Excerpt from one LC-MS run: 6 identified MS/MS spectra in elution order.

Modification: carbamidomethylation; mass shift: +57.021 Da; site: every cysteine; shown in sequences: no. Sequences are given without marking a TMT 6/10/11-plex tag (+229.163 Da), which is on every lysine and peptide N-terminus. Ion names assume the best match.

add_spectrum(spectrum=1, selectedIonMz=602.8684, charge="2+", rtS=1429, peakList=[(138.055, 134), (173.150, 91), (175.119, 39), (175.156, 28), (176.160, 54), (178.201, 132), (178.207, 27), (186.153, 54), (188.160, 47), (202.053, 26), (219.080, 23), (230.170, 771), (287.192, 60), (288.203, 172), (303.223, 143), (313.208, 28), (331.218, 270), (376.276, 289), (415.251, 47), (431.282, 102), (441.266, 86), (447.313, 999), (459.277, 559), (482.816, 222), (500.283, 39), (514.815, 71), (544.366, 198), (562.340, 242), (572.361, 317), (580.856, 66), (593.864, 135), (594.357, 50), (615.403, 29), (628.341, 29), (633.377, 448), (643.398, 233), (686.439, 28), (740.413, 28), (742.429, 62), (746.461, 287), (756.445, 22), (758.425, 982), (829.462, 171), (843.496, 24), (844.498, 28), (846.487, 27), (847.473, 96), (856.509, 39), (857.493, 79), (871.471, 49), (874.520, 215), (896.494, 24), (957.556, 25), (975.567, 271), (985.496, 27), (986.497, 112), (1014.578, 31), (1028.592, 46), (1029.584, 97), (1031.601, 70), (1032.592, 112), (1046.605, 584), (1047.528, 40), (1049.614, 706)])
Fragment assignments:
- cleaved tag, 230.170
- a1, 303.223
- b1, 331.218
- y1, 376.276
- a2, 431.282
- b2-H2O, 441.266
- y2, 447.313
- b2, 459.277
- a3, 544.366
- y3, 562.340
- b3, 572.361
- precursor-H2O++, 593.864
- precursor-NH3++, 594.357
- a4, 615.403
- y4, 633.377
- b4, 643.398
- b5-H2O, 740.413
- y5, 746.461
- b5, 758.425
- b6, 829.462
- y6-H2O, 856.509
- y6-NH3, 857.493
- y6, 874.520
Rank 1: TQIADAK
Est. probability: 99%
Runners-up: n/a

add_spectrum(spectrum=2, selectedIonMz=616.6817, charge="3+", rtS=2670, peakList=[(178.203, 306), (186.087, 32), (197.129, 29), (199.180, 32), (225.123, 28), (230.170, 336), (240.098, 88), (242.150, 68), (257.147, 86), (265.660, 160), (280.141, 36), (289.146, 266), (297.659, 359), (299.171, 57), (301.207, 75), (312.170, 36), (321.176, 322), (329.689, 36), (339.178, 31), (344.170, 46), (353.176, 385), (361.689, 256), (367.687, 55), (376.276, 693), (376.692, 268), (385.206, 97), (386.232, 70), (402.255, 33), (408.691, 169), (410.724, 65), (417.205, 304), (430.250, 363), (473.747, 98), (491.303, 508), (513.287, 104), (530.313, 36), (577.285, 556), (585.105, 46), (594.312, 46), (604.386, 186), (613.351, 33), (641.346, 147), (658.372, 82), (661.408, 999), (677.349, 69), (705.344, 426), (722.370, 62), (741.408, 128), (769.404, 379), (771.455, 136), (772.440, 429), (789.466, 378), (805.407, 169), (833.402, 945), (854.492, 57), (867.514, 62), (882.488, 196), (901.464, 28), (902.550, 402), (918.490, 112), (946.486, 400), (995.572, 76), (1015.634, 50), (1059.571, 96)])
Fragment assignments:
- int(QG), 186.087
- cleaved tag, 230.170
- int(QI), 242.150
- int(LQG), 299.171
- b1, 301.207
- y1, 376.276
- y5-H2O++, 386.232
- a2, 402.255
- b2, 430.250
- y2, 491.303
- b3-CH4SO, 513.287
- b3, 577.285
- y3, 604.386
- b4-CH4SO, 641.346
- y4, 661.408
- a4, 677.349
- b4, 705.344
- b5-CH4SO, 769.404
- y5-H2O, 771.455
- y5-NH3, 772.440
- y5, 789.466
- a5, 805.407
- b5, 833.402
- b6-CH4SO, 882.488
- y6, 902.550
- a6, 918.490
- b6, 946.486
- b7-CH4SO, 995.572
- y7, 1015.634
- b7, 1059.571
Rank 1: AEM(ox)QQILQGLDK
Est. probability: 99%
Runners-up: n/a

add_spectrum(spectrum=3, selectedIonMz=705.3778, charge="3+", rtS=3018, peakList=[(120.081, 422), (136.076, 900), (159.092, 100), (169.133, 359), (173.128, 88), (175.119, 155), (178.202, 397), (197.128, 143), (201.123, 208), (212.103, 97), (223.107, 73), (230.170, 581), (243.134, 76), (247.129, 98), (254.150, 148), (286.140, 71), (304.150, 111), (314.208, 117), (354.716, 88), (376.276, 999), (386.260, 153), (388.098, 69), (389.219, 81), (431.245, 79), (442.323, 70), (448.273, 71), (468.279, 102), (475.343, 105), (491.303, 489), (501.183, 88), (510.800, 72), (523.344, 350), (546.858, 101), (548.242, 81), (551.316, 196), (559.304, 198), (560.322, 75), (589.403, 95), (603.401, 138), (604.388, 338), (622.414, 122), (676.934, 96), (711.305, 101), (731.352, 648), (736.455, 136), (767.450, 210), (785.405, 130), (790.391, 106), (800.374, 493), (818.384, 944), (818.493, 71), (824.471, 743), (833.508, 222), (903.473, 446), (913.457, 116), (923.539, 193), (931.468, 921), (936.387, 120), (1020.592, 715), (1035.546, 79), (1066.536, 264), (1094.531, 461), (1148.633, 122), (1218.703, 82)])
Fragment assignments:
- immonium Y, 136.076
- int(PV-CO), 169.133
- int(SL-CO), 173.128
- int(PV), 197.128
- int(SL), 201.123
- cleaved tag, 230.170
- int(PVG), 254.150
- y1, 376.276
- b3, 431.245
- y2, 491.303
- y7++, 510.800
- b4, 559.304
- y3, 604.388
- b6, 731.352
- y4, 767.450
- a7, 790.391
- b7-H2O, 800.374
- b7, 818.384
- y5, 824.471
- a8, 903.473
- b8-H2O, 913.457
- y6, 923.539
- b8, 931.468
- y7, 1020.592
- a9, 1066.536
- b9, 1094.531
Rank 1: GSGQGDSLYPVGYLDK
Est. probability: 99%
Runners-up: n/a

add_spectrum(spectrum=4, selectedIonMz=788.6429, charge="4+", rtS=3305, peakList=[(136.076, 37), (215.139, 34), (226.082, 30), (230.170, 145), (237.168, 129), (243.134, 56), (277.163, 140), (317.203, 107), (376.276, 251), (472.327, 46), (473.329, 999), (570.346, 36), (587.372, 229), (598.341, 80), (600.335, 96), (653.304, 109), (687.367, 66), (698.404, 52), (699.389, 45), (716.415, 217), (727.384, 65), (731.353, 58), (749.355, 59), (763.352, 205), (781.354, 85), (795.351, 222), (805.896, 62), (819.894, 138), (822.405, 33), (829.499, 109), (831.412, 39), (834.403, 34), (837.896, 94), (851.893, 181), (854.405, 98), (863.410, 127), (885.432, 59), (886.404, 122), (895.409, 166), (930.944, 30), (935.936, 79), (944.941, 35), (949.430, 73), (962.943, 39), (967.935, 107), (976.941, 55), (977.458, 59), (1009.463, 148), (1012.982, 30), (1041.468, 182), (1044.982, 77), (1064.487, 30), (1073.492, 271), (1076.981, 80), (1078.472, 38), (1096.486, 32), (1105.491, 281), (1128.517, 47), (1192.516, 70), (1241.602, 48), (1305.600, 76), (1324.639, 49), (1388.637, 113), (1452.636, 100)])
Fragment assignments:
- immonium Y, 136.076
- int(LE-CO), 215.139
- cleaved tag, 230.170
- y2++, 237.168
- int(LE), 243.134
- b1, 317.203
- y1, 376.276
- y2, 473.329
- y3-NH3, 570.346
- y3, 587.372
- b3, 600.335
- b4, 687.367
- y4-H2O, 698.404
- y4-NH3, 699.389
- y4, 716.415
- b11++, 795.351
- y19+++, 822.405
- y5, 829.499
- b5, 834.403
- b12++, 851.893
- b6-CH4SO, 885.432
- b13-H2O++, 886.404
- b13++, 895.409
- b6, 949.430
- b14-H2O++, 967.935
- b14++, 976.941
- b15++, 1041.468
- b16++, 1076.981
- b7, 1078.472
- b17-H2O++, 1096.486
- b17++, 1105.491
- b8-CH4SO, 1128.517
- b8, 1192.516
- b9-CH4SO, 1241.602
- b9, 1305.600
- b22++, 1388.637
- b10, 1452.636
Rank 1: SPWSM(ox)DENLM(ox)HISYEAGILENPK
Est. probability: 99%
Runners-up: n/a

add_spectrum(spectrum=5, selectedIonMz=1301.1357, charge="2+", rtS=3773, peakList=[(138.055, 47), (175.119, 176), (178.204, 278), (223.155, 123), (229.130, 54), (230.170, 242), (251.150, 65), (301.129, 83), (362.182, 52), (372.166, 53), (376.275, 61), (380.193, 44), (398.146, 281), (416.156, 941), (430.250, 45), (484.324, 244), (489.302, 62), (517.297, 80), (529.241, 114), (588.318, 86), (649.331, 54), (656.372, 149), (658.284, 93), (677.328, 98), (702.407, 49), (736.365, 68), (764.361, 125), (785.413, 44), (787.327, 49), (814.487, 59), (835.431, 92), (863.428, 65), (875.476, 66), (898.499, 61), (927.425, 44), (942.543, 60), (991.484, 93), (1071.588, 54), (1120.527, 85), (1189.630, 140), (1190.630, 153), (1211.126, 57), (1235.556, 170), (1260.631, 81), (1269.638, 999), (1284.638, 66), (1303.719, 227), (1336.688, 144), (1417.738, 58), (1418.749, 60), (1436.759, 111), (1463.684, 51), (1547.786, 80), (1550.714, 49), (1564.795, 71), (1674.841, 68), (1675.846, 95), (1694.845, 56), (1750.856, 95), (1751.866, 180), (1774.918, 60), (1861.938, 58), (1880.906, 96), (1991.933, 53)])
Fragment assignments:
- y1, 175.119
- cleaved tag, 230.170
- b3-CH4SO, 517.297
- b4-CH4SO, 677.328
- b5-CH4SO, 764.361
- b6-CH4SO, 863.428
- y7, 875.476
- b6, 927.425
- b7-CH4SO, 991.484
- b8-CH4SO, 1120.527
- y10, 1189.630
- y10 isotope, 1190.630
- b9-CH4SO, 1235.556
- y12, 1417.738
- y12 isotope, 1418.749
- y14, 1674.841
- y14 isotope, 1675.846
Rank 1: M(ox)GFCSVQEDINSLCLTVVQR
Est. probability: 90%
Runners-up: n/a

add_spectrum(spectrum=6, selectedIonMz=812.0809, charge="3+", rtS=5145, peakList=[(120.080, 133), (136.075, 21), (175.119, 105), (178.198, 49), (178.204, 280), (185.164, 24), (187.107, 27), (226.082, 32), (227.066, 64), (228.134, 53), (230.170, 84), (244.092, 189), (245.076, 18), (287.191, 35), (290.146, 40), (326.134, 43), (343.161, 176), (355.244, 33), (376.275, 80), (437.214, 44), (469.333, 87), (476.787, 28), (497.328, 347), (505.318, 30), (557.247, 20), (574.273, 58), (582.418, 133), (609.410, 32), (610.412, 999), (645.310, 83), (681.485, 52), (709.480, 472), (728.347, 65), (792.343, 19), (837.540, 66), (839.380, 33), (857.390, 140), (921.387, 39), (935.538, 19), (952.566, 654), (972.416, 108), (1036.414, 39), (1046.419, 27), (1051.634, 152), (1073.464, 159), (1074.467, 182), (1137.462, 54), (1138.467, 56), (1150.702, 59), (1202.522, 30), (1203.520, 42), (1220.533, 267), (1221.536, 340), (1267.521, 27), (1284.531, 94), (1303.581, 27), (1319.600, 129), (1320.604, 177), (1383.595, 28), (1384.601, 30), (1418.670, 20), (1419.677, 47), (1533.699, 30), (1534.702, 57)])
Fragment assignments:
- immonium F, 120.080
- y1, 175.119
- int(DE-H2O), 227.066
- int(VQ), 228.134
- cleaved tag, 230.170
- int(QD), 244.092
- int(DE), 245.076
- b1, 287.191
- y2, 290.146
- int(VQD), 343.161
- y3, 437.214
- a3, 469.333
- b3, 497.328
- y4-NH3, 557.247
- y4, 574.273
- a4, 582.418
- b4, 610.412
- y5, 645.310
- a5, 681.485
- b5, 709.480
- y6-CH4SO, 728.347
- y6, 792.343
- b6, 837.540
- y7-CH4SO, 857.390
- y7, 921.387
- b7-NH3, 935.538
- b7, 952.566
- y8-CH4SO, 972.416
- y8, 1036.414
- b8, 1051.634
- y9-CH4SO, 1073.464
- y9-CH4SO isotope, 1074.467
- y9, 1137.462
- y9 isotope, 1138.467
- b9, 1150.702
- y10-CH4SO, 1220.533
- y10-CH4SO isotope, 1221.536
- y10, 1284.531
- y11-CH4SO, 1319.600
- y11-CH4SO isotope, 1320.604
- y11, 1383.595
- y11 isotope, 1384.601
- y12-CH4SO, 1418.670
- y13-CH4SO, 1533.699
Rank 1: GPLLVQDVVFTDEM(ox)AHFDR
Est. probability: 99%
Runners-up: n/a

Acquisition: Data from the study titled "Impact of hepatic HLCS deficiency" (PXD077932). The material is from Mus musculus. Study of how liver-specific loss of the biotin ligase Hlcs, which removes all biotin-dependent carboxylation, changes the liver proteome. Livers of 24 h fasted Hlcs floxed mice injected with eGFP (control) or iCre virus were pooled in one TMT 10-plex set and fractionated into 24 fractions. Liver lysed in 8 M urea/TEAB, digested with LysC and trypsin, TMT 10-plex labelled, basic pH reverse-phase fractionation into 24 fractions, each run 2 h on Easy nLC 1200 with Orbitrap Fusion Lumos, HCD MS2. The proteins were cleaved with trypsin. The spectra come from Orbitrap Fusion Lumos, and fragmentation was by HCD.